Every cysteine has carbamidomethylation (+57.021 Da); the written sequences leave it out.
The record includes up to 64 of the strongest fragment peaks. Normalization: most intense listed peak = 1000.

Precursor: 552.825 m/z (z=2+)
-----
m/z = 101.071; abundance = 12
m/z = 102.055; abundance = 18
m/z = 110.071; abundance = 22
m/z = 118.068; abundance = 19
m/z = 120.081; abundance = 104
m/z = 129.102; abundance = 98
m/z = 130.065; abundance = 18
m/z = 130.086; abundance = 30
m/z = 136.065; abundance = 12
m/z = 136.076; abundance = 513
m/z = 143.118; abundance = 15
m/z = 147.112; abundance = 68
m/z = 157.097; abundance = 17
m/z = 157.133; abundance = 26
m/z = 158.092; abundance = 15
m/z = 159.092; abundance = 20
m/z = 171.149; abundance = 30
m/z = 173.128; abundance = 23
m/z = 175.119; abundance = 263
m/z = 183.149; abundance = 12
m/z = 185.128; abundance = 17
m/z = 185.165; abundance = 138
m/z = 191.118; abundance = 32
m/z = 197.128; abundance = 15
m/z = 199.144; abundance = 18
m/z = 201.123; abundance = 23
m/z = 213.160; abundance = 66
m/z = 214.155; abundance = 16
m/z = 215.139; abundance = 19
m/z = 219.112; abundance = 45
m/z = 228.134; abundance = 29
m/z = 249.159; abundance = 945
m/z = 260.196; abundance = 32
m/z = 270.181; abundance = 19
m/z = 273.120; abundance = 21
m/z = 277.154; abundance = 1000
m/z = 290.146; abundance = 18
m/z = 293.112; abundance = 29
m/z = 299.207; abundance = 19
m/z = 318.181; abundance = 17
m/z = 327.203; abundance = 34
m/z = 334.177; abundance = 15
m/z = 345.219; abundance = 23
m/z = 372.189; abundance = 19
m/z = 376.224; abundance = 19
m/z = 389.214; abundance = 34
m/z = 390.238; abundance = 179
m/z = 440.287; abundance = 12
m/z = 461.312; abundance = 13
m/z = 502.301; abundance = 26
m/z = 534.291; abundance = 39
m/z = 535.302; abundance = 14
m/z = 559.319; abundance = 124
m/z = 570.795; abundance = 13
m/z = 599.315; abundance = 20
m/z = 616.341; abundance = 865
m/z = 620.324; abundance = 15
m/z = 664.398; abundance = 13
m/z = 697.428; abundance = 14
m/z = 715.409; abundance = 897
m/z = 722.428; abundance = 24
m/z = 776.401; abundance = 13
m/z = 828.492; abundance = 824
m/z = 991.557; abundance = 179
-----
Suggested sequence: IYIVGGLVDR, probability 99%
PTMs: none; Explained intensity: 87%; Organism: Marchantia polymorpha; Order not shown by the fragments: none
Fragment assignments: y(1) +R (175.119), y(2) +D (290.146), y(3) +V (389.214), y(4) +L (502.301), y(5) +G (559.319), y(6) +G (616.341), y(7) +V (715.409), y(8) +I (828.492), y(9) +Y (991.557), b(2) +IY (277.154), b(3) +I (390.238), y(1)-NH3 (158.092), y(2)-NH3 (273.120), y(3)-NH3 (372.189), y(6)-NH3 (599.315), a(2) (249.159), int VG-CO (129.102), int VG (157.097), int IV-CO (185.165), int IV (213.160), int GGL (228.134), int IVG (270.181), int IVGG (327.203), int YIV (376.224), immonium Y (136.076)

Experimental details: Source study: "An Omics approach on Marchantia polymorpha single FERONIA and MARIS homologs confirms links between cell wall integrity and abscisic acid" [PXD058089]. The sample comes from Marchantia polymorpha. The proteins had been digested by trypsin. Spectra from Q Exactive Plus, fragmentation method HCD.